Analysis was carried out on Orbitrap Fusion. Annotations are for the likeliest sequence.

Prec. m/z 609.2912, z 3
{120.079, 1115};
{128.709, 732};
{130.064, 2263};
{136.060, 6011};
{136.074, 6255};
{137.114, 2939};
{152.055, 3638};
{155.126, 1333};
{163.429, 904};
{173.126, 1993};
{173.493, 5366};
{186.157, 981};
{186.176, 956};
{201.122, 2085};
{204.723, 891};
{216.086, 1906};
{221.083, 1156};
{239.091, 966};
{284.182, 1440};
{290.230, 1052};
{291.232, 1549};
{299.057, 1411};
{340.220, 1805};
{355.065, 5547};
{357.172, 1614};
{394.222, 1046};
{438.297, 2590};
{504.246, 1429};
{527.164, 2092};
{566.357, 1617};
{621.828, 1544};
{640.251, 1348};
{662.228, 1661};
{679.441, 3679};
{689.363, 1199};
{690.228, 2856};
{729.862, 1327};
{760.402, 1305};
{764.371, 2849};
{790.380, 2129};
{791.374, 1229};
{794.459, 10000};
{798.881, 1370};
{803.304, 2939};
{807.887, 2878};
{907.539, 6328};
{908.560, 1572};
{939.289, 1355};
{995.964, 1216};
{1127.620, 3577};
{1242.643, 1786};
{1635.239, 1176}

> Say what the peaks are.
155.13 (y1 +K[+8.0142]), 291.23 (y2 +K[+8.0142]), 438.30 (y3 +F), 566.36 (y4 +Q), 679.44 (y5 +L), 340.22 (y5++), 794.46 (y6 +D), 907.54 (y7 +I), 1127.62 (y9 +GY), 1242.64 (y10 +D), 621.83 (y10++), 729.86 (y12++ +TD), 201.12 (b2 +LS), 137.11 (y1-H2O), 764.37 (y13-H3PO4++), 807.89 (y14-H3PO4++), 173.13 (a2), 284.18 (FK[+8.0142] internal), 357.17 (DLQ internal), 120.08 (imm(F)), 136.07 (imm(Y))

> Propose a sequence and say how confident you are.
LSS[+79.9663]TDDGYIDLQFK[+8.0142]K[+8.0142]
ID confidence: 95%
Next best: none

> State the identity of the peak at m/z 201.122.
For m/z 201.122, the assignment is b2: the first 2 residues (LS), charge 1+.

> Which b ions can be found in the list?
b2.

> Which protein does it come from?
Transmembrane protein 230 (TMEM230, Q96A57), residues 22 to 36.